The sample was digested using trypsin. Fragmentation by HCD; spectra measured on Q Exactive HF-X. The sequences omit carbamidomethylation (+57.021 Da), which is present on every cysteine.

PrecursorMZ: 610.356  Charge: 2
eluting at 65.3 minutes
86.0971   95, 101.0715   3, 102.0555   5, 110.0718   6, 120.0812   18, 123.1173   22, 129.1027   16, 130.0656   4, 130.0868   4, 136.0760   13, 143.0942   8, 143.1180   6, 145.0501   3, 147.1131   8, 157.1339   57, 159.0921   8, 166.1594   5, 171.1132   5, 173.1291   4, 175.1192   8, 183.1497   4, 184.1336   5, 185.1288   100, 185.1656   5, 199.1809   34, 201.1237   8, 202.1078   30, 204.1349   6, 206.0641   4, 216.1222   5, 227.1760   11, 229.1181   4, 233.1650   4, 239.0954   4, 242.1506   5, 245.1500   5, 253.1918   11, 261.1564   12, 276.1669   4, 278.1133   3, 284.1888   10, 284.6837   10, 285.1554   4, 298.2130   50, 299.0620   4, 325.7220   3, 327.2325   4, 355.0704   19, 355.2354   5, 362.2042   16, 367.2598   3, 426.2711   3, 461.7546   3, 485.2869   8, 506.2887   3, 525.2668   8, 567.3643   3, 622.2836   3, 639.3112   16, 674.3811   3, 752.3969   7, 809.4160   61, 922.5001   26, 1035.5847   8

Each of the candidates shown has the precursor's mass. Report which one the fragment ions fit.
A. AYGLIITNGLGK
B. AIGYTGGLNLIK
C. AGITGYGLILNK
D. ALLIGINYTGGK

ALLIGINYTGGK, labeled D. Matched b and y ions stand at 2 for A, 4 for B, 3 for C and 13 for D.

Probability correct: 99%
Fragment assignments: 86.0971 = imm L/I | 129.1027 = y1-H2O+ | 130.0868 = y1-NH3+ | 136.0760 = imm Y | 143.1180 = internal IG-CO | 147.1131 = y1+ | 157.1339 = a2+ | 171.1132 = internal IG | 185.1288 = b2+ | 199.1809 = internal LL-CO | 204.1349 = y2+ | 227.1760 = internal LL | 261.1564 = y3+ | 278.1133 = internal NY | 285.1554 = internal GIN | 298.2130 = b3+ | 362.2042 = y4+ | 461.7546 = y9++ | 525.2668 = y5+ | 622.2836 = y6-NH3+ | 639.3112 = y6+ | 752.3969 = y7+ | 809.4160 = y8+ | 922.5001 = y9+ | 1035.5847 = y10+